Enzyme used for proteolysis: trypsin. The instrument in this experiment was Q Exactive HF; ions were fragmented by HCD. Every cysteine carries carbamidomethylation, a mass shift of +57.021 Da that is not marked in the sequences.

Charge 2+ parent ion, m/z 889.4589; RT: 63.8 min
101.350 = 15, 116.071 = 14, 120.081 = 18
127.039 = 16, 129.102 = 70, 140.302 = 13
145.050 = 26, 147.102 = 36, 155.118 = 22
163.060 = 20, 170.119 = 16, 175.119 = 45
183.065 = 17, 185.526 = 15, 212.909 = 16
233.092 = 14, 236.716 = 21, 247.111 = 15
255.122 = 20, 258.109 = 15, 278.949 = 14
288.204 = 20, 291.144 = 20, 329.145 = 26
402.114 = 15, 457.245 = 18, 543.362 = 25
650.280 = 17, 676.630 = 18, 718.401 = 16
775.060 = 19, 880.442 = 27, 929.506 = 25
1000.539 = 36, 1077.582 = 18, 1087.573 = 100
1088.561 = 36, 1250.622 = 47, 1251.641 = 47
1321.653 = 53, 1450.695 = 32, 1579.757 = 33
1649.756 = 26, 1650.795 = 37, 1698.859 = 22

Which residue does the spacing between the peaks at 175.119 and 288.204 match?
The step is 113.085; leucine or isoleucine (L/I) has residue mass 113.084 and matches it.

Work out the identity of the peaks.
ion	m/z
y1	175.119
internal-GAE	258.109
y2	288.204
internal-AEQ	329.145
b5	457.245
y5	543.362
precursor-H2O(2+)	880.442
y8	929.506
y9	1000.539
y10	1087.573
y11	1250.622
y12	1321.653
y13	1450.695

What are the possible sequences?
{"KAGAEAYSAEQEAAILR": "secure"}

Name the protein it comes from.
Guanylate kinase 1 (CHLRE_08g377350v5, A0A2K3DHS7), residues 622 to 638.

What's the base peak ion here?
The ion observed at m/z 1087.573 is y10. It represents the last 10 residues (SAEQEAAILR), charge 1+.

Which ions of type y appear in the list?
y1, y2, y5, y8, y9, y10, y11, y12 and y13.